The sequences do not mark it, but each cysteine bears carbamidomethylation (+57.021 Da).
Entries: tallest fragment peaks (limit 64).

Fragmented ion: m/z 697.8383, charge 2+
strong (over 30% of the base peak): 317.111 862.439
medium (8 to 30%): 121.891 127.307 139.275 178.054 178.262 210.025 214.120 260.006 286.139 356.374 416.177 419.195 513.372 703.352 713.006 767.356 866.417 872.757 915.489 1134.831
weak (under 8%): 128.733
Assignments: y7 (767.36); y8 (866.42); b3 (317.11); b4 (416.18); b8 (862.44); y7-64 (703.35)
Peptide call: SNDVIVFSGGM[Oxidation]PR
Confidence in the match: probable, 90%
Modified residues: oxidation on M11; Formula: C59H95N17O20S; Calculated mass: 1393.6660 Da; Error: -2.8 ppm; Matched intensity: 47%; Cleavages seen: 5 of 12

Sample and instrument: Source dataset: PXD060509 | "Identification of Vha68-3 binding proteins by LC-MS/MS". Sample organism: Drosophila melanogaster. The sample: strain: S2 cell line; material: cells; extract: anti-HA immunoprecipitate, in-gel digest. Digestion: trypsin. Measured on Orbitrap Fusion Lumos. The peak lists were processed by MaxQuant, which moves fragments of known charge to their 1+ m/z.